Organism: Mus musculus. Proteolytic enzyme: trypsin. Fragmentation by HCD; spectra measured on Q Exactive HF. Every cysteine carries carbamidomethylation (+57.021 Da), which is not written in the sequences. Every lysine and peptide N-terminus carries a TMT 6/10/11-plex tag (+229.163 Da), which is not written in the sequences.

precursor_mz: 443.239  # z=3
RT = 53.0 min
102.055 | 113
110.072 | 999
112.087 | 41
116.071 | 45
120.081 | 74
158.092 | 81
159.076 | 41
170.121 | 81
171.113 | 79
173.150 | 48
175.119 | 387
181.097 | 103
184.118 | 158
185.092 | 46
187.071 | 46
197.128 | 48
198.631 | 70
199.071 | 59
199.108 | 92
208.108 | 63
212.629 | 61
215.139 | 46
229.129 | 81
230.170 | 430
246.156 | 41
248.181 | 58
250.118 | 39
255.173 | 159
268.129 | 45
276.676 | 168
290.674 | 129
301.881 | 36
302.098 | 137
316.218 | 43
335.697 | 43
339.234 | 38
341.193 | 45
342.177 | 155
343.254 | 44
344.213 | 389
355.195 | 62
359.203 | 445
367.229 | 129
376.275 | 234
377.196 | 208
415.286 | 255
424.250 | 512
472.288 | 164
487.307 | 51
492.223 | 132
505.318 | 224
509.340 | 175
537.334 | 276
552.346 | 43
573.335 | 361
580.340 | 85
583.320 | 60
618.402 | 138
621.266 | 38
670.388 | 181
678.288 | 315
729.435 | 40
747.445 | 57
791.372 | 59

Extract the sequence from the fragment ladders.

The precursor has m/z 443.239 and charge 3+, which gives a neutral mass of 1326.695 Da.

y ladder, read from the C-terminal end, beginning with water plus a proton (19.018):
y1 175.119: +156.101 = R
y2 246.156: +71.037 = A
y3 377.196: +131.040 = M
y4 492.223: +115.027 = D
y5 621.266: +129.043 = E
y6 678.288: +57.022 = G
y7 791.372: +113.084 = L/I
The whole peptide (MH+) lies 536.33 above the last y ion, matching a gap of unknown composition

The b ions, taken from the N-terminus, build up from a proton (1.007):
b1 367.229: +366.222 = H with the terminal +229.16
b2 424.250: +57.021 = G
b3 537.334: +113.084 = L/I

The peptide in the match is HGLIGEDMAR, at 1326.692 Da by calculation. Caveat: nothing in these steps tells L from I.

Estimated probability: 99%
Peaks accounted for:
* 102.06 = imm E
* 110.07 = imm H
* 112.09 = imm R-NH3
* 158.09 = y1-NH3
* 159.08 = internal GE-CO
* 171.11 = internal GL
* 175.12 = y1
* 184.12 = b1++
* 187.07 = internal GE
* 212.63 = b2++
* 229.13 = y2-NH3
* 230.17 = intact tag
* 246.16 = y2
* 302.10 = internal GED
* 339.23 = a1
* 367.23 = b1
* 377.20 = y3
* 424.25 = b2
* 492.22 = y4
* 509.34 = a3
* 537.33 = b3
* 621.27 = y5
* 678.29 = y6
* 791.37 = y7